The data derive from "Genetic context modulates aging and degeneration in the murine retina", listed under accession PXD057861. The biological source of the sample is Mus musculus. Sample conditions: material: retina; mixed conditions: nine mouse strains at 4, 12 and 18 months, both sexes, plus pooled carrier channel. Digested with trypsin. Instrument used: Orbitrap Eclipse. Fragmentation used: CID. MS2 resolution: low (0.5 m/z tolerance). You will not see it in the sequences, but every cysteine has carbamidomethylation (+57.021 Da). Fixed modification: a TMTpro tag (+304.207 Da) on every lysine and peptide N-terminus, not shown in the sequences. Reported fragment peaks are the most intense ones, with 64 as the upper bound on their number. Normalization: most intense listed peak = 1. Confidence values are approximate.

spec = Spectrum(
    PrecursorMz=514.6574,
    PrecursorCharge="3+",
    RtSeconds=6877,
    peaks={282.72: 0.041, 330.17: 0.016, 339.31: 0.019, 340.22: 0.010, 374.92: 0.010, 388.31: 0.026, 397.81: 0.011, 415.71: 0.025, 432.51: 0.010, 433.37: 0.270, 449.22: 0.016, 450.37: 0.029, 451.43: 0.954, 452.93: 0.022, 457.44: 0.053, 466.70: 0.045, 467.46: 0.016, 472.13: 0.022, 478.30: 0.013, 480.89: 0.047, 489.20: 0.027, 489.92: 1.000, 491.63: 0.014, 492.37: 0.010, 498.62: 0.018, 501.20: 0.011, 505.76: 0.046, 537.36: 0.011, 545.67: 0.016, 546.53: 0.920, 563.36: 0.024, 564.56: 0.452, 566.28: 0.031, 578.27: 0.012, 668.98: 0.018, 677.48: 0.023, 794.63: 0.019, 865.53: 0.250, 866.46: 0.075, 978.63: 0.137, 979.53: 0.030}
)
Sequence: IFLDANIK (confidence 95%)
Modified residues: only the fixed ones | Monoisotopic mass: 1540.9474 Da | Matched intensity: 53% | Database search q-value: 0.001 | Order taken from the database: I1-N6
Peak identities: {"282.72": "y(2)(2+)", "388.31": "b(4)-18(2+)", "451.43": "y(1)", "546.53": "b(7)(2+) or y(2)-18", "564.56": "y(2)", "978.63": "b(6)", "979.53": "b(6) 13C"}